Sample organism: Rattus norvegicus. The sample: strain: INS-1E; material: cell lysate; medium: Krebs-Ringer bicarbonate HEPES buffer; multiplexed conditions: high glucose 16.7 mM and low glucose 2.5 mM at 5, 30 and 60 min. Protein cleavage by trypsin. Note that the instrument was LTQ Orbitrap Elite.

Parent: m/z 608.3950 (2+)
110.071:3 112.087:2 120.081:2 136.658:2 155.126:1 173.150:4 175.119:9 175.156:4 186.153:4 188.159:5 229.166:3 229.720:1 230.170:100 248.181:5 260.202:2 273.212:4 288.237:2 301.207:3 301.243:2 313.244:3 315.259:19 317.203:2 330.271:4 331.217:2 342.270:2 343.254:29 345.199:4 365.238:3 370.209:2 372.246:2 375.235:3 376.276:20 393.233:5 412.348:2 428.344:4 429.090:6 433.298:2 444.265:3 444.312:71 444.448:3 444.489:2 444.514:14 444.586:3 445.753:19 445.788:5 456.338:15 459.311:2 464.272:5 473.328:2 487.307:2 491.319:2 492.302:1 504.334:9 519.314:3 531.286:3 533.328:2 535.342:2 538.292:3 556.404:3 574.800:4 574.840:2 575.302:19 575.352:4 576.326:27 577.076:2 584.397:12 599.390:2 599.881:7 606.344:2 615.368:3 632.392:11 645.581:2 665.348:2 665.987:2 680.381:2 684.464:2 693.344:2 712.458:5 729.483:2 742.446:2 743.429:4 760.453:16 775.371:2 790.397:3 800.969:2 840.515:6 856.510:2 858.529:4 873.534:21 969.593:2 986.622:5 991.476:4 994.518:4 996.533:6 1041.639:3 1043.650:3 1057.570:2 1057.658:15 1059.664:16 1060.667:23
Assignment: (+229.16)-LLQAGGAK(+229.16) (confidence 95%)
Theoretical neutral mass: 1214.7753 Da
Matched intensity: 42%
Bonds covered: 5 of 7
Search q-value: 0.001
Protein: DNA topoisomerase II binding protein 1 (Topbp1, A0A8I6GM39)
Organism: Rattus norvegicus
Measured neutral mass: 1214.775 Da
Ion assignments: 230.17 cleaved tag, 315.26 a1, 343.25 b1, 370.21 internal LQAG, 376.28 y1, 428.34 a2, 456.34 b2, 487.31 y3-NH3, 504.33 y3, 556.40 a3, 584.40 b3, 599.39 p-H2O++, 599.88 p-NH3++, 615.37 y5-NH3, 632.39 y5, 684.46 a5, 712.46 b5, 743.43 y6-NH3, 760.45 y6, 840.52 b7, 856.51 y7-NH3, 873.53 y7